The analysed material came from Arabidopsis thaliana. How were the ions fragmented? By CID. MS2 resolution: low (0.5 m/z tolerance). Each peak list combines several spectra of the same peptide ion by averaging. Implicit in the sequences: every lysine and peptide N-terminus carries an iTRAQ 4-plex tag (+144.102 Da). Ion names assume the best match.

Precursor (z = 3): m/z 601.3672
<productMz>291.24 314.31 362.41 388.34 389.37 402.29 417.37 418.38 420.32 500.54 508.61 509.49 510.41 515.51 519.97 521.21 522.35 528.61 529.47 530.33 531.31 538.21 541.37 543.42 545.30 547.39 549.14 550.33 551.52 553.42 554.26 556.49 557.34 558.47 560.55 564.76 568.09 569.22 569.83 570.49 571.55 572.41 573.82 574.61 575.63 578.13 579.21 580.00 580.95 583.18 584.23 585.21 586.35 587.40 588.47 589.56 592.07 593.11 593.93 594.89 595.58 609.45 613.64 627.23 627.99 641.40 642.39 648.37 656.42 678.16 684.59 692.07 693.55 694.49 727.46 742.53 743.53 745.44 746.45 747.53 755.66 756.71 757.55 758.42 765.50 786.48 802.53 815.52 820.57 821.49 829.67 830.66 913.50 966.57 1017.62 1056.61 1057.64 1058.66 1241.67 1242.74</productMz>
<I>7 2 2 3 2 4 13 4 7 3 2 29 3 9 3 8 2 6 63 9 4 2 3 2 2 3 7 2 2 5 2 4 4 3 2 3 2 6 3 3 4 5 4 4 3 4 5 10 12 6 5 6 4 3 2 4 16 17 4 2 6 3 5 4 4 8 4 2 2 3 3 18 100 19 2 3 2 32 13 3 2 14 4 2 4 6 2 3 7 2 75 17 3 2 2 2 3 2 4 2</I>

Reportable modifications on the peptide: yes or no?
None to report.

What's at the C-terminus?
K (lysine).

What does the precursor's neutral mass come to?
From (m/z − 1.00728) × 3 we get 1801.080 Da.

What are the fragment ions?
y1: 291.24
y2: 420.32
y4: 648.37
y5: 745.44
y6: 1017.62
y6 2+: 509.49
y7 2+: 573.82
y8 2+: 609.45
y10 2+: 693.55
b1: 417.37
b4: 656.42
b6: 1057.64
b6 2+: 529.47
b9 2+: 692.07
b10 2+: 756.71
y2-H2O: 402.29
b1 M+1: 418.38
y5 M+1: 746.45
b6 M+1: 1058.66

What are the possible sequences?
KPAAEKPVEEK
Probability correct: 99%